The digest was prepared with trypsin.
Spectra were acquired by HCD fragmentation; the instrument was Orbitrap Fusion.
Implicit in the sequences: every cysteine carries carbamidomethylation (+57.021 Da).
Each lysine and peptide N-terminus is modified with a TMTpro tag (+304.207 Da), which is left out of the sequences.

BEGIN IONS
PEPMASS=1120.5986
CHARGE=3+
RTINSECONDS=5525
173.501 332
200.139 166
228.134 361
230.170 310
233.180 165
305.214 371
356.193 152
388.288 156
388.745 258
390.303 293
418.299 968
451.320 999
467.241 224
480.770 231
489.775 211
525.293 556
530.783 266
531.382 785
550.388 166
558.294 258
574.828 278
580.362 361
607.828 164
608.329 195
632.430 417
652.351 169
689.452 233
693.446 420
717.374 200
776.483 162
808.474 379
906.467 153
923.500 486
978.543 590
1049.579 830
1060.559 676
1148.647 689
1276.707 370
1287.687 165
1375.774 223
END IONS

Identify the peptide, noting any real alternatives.
LLTGSSDAVQVQVDNLQNLHDDLEK, 0.99

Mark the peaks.
ion	m/z
y1	451.320
y2	580.362
y3	693.446
y4	808.474
y5	923.500
y6	1060.559
y6++	530.783
y8	1287.687
b1	418.299
b2	531.382
b3	632.430
b4	689.452
b5	776.483
b7	978.543
b8	1049.579
b9	1148.647
b10	1276.707
b11	1375.774
y5-NH3	906.467
a1	390.303
internal VQ-CO	200.139
internal VQ	228.134
internal QVQ	356.193
cleaved tag	305.214

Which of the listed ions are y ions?
y1, y2, y3, y4, y5, y6 and y8.

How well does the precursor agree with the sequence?
Error in ppm: -3.7 (calculated m/z 1120.6028).

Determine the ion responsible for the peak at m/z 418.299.
The peak at m/z 418.299 belongs to b1, i.e. the first residue (L), charge 1+.

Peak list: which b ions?
b1, b2, b3, b4, b5, b7, b8, b9, b10 and b11.